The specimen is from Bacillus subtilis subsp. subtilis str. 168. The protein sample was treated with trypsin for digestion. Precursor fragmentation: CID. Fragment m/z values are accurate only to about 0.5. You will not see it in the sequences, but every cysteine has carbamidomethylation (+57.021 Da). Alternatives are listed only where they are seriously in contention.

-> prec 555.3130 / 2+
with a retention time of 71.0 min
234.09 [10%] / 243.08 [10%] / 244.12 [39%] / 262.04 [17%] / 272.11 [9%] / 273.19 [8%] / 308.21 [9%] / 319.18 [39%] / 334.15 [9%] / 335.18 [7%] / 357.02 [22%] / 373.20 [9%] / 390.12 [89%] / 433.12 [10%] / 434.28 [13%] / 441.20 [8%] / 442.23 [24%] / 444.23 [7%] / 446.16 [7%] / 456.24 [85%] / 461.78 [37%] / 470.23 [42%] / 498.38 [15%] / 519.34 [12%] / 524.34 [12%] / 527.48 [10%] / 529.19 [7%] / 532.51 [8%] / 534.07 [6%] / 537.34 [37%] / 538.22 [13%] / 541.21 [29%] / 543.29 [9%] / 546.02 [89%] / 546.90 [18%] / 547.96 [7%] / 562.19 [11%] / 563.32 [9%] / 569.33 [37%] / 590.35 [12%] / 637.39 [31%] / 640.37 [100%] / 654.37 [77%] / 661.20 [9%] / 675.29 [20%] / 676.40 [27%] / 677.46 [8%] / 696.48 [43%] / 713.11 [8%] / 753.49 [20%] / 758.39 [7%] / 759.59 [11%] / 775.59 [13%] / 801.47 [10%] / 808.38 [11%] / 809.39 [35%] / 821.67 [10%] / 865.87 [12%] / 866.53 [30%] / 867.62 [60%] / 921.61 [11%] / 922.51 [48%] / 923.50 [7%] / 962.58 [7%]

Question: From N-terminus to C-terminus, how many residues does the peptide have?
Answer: Peptide length = 10 residues.

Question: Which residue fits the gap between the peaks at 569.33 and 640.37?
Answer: The gap comes to 71.04. The residue that fits is alanine (A), residue mass 71.04.

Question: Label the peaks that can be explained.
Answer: [(244.12, "y2+ +PK"), (456.24, "y4+ +PD"), (569.33, "y5+ +I"), (640.37, "y6+ +A"), (753.49, "y7+ +I"), (867.62, "y8+ +N"), (434.28, "y8++"), (243.08, "b2+ +LE"), (470.23, "b4+ +NI"), (541.21, "b5+ +A"), (654.37, "b6+ +I"), (866.53, "b8+ +PD"), (524.34, "b5-NH3+"), (637.39, "b6-NH3+"), (442.23, "a4+"), (546.02, "prec-H2O++")]

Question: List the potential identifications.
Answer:
- LENIAIPDPK (prob. 99%)